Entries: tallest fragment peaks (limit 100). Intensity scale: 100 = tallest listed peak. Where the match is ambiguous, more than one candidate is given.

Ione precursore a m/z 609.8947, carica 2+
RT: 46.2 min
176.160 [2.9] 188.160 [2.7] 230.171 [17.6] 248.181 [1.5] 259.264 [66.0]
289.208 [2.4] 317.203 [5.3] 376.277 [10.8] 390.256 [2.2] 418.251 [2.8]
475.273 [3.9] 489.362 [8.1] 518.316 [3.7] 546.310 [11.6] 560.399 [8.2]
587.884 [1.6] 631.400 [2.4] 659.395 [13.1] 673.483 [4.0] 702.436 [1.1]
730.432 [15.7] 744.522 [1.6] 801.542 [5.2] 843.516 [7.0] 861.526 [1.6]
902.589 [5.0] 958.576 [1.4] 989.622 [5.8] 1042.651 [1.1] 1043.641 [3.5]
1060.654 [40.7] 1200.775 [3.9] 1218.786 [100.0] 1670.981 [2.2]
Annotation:
1218.786 precursor
230.171 whole tag
730.432 b6
659.395 b5
546.310 b4
376.277 y1
560.399 y3
489.362 y2
843.516 b7
317.203 b1
801.542 y6
902.589 y7
673.483 y4
475.273 b3
518.316 a4
418.251 b2
631.400 a5
289.208 a1
390.256 a2
744.522 y5
702.436 a6
Suggested sequence: (tmt)-STGALALK(tmt)
Certainty: 0.99
Modifications: a TMT 6/10/11-plex tag on the N-terminus and a TMT 6/10/11-plex tag on K8 | Theoretical neutral mass: 1217.7749 Da | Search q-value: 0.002 | Protein match: Dihydrolipoyl dehydrogenase (pdhD, P21880) | Residues: 166-173 | Observed mass: 1217.775 Da | Specificity: one end was not made by the enzyme | Residues the ladder does not order: none

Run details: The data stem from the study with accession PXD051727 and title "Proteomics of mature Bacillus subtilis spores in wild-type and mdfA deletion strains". Organism of origin: Bacillus subtilis PY79. The sample: strain: PY79; material: mature spores; extract: high pH reversed-phase peptide fraction; fraction: 6. Proteins were proteolysed with trypsin. Measured on Orbitrap Fusion.